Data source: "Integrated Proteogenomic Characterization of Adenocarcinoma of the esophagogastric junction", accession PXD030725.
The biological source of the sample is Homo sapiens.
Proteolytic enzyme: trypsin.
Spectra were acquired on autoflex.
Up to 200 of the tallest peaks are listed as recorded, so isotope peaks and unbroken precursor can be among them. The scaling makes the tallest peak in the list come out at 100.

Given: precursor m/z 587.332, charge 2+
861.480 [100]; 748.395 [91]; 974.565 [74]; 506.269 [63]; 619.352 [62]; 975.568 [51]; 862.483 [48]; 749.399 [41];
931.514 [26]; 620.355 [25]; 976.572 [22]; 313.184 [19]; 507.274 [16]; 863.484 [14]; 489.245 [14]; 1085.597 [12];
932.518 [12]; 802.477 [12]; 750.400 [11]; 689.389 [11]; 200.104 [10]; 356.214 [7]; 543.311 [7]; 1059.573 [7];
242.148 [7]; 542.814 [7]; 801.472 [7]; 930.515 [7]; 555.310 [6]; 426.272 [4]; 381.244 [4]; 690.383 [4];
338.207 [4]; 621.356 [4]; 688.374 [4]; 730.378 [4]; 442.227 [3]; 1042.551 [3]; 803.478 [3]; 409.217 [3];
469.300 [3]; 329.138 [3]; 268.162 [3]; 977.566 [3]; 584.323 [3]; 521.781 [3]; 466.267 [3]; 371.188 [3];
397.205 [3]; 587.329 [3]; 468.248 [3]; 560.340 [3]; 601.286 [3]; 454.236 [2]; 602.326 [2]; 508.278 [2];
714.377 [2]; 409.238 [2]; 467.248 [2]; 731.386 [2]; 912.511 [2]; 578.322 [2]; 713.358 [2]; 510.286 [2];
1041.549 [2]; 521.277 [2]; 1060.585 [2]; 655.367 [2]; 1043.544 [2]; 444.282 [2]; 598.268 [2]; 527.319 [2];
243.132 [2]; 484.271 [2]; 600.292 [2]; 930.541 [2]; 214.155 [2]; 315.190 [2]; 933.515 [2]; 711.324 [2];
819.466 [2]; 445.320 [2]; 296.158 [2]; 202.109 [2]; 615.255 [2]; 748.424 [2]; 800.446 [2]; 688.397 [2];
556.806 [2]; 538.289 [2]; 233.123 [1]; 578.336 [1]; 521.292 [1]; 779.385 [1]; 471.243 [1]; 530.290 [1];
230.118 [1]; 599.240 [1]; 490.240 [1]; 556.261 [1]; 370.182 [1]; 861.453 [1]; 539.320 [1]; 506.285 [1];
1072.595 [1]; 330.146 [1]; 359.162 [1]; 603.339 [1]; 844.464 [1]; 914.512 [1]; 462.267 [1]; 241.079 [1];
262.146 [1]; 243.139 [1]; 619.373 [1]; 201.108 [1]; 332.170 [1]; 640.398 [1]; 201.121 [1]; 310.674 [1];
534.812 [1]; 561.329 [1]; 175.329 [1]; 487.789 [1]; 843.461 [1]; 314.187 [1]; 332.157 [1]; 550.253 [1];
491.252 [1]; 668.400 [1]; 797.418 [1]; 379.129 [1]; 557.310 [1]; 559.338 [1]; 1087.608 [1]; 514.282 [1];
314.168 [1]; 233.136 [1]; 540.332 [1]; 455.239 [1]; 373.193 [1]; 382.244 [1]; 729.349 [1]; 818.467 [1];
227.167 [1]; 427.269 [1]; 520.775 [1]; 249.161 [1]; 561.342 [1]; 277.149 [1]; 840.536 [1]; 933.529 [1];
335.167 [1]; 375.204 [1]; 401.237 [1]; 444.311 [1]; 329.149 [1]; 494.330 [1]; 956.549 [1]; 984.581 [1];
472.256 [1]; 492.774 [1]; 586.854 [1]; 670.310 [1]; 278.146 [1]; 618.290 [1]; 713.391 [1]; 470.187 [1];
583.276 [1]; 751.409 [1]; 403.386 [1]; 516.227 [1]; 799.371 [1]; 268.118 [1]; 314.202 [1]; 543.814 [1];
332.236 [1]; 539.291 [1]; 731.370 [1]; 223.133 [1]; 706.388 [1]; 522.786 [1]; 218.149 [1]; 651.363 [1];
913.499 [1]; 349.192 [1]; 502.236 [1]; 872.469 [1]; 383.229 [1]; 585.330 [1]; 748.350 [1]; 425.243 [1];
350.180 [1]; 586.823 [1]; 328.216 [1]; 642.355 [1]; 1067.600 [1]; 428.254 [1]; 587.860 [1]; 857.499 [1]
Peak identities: 200.104: b2, 201.108: b2 isotope, 214.155: QL-CO internal, 242.148: QL internal, 243.132: LE internal, 296.158: b3-NH3, 313.184: b3, 314.187: b3 isotope, 332.157: PYA internal, 338.207: LLE-H2O internal, 356.214: LLE internal, 409.217: y3, 409.238: b4-NH3, 426.272: b4, 469.300: LLEL internal, 484.271: QLLE internal, 487.789: y8^2+, 489.245: y4-NH3, 506.269: y4, 507.274: y4 isotope, 508.278: y4 2nd isotope, 527.319: a5, 538.289: b5-NH3, 539.291: b5-NH3 isotope, 542.814: y9-H2O^2+, 543.311: y9-H2O^2+ isotope, 543.814: y9-H2O^2+ 2nd isotope, 555.310: b5, 578.322: precursor-H2O^2+, 587.329: precursor^2+, 602.326: y5-NH3, 619.352: y5, 620.355: y5 isotope, 621.356: y5 2nd isotope, 640.398: a6, 651.363: b6-NH3, 668.400: b6, 730.378: y6-H2O, 731.370: y6-NH3, 731.386: y6-H2O isotope, 748.395: y6, 748.424: b7-NH3, 749.399: y6 isotope, 750.400: y6 2nd isotope, 751.409: y6 3rd isotope, 843.461: y7-H2O, 861.480: y7, 862.483: y7 isotope, 863.484: y7 2nd isotope, 956.549: y8-H2O, 974.565: y8, 975.568: y8 isotope, 976.572: y8 2nd isotope, 1085.597: y9-NH3
What it could be:
#1 AQLLELPYAR | 0.99
Mods: none
Chemical formula: C54H88N14O15
Calculated monoisotopic mass: 1172.6554 Da
Explained intensity: 73%
Bonds covered: 6 of 9
Organism: Homo sapiens
Precursor neutral mass: 1172.649 Da